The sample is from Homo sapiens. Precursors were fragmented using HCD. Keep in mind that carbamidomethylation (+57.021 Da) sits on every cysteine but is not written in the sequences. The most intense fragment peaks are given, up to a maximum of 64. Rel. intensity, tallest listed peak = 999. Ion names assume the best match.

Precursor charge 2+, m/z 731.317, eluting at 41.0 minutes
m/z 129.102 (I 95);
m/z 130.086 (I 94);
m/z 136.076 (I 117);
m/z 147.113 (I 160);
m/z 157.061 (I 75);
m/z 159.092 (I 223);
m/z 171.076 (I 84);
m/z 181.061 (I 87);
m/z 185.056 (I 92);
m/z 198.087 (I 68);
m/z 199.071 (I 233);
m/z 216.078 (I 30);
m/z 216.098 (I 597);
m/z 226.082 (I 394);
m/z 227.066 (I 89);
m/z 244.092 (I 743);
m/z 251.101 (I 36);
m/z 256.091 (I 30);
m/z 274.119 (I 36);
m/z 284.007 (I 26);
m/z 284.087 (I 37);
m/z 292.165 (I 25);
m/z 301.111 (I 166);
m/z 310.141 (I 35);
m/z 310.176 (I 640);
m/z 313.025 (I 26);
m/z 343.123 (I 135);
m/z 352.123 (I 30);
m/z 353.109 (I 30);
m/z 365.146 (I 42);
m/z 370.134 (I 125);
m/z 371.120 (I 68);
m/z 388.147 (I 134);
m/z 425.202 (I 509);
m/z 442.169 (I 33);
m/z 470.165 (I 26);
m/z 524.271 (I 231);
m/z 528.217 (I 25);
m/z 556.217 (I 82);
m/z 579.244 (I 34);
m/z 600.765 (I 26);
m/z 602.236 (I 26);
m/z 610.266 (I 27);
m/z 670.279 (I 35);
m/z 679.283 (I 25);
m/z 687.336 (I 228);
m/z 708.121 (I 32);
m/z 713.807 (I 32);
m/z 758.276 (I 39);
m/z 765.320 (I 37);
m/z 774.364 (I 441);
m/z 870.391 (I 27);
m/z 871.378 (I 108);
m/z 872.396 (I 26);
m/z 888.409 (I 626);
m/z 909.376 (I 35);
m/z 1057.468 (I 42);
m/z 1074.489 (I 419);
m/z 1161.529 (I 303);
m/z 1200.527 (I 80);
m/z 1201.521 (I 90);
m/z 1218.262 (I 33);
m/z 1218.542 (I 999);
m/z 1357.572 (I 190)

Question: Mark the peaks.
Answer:
129.102: y1-H2O
130.086: y1-NH3
136.076: Y immonium
147.113: y1
159.092: W immonium
216.098: a2
226.082: b2-H2O
227.066: b2-NH3
244.092: b2
251.101: int SY
274.119: int SW
284.087: b3-NH3
292.165: y2-H2O
301.111: b3
310.176: y2
365.146: int NSY
370.134: b4-H2O
371.120: b4-NH3
388.147: b4
425.202: y3
524.271: y4
556.217: b5-H2O
600.765: y10-H2O++
687.336: y5
758.276: b7-NH3
774.364: y6
870.391: y7-H2O
871.378: y7-NH3
888.409: y7
1057.468: y8-NH3
1074.489: y8
1161.529: y9
1200.527: y10-H2O
1201.521: y10-NH3
1218.542: y10

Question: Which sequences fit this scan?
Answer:
1) NEGSWNSYVDYK, 0.99

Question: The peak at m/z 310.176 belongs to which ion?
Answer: The peak at m/z 310.176 belongs to y2, i.e. the last 2 residues (YK), charge 1+.

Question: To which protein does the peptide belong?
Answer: Sorting nexin-11 (SNX11, Q9Y5W9), residues 28 to 39.

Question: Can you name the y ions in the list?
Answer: y1, y2, y3, y4, y5, y6, y7, y8, y9 and y10.

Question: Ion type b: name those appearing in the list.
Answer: b2, b3 and b4.